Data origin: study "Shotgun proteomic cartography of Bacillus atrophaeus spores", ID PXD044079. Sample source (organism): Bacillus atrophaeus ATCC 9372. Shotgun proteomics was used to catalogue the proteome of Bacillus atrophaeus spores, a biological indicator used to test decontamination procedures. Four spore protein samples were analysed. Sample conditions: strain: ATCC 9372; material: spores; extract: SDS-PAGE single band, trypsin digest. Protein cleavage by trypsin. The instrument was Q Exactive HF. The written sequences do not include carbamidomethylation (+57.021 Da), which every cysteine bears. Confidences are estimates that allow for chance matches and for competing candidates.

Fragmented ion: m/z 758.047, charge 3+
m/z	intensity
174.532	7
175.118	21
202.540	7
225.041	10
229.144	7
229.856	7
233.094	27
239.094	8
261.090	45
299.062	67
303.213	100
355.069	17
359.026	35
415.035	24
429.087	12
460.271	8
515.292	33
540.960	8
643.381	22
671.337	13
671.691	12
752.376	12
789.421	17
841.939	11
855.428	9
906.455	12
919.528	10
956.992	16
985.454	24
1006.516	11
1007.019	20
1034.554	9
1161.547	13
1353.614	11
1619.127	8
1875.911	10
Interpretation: MEVTENKAYTADYLKPDKR
Confidence: 99%
Calculated monoisotopic mass: 2271.1205 Da
Intensity explained: 57%
Bond coverage: 10 of 18
Protein match: 2-methylcitrate dehydratase (prpD, A0ABM5LYS3)
Neutral mass: 2271.119 Da
Order not fixed by the main ion series: M1-E2, N6-A11, Y13-L14, P16-D17
Fragment matches: 175.118: y(1), 233.094: a(2), 261.090: b(2), 303.213: y(2), 460.271: y(7)++, 515.292: y(4), 643.381: y(5), 752.376: parent-NH3+++, 841.939: y(14)++, 906.455: y(15)++, 919.528: y(7), 956.992: y(16)++, 985.454: b(17)++, 1006.516: y(17)++, 1007.019: y(17)++ M+1, 1034.554: y(8), 1353.614: b(12)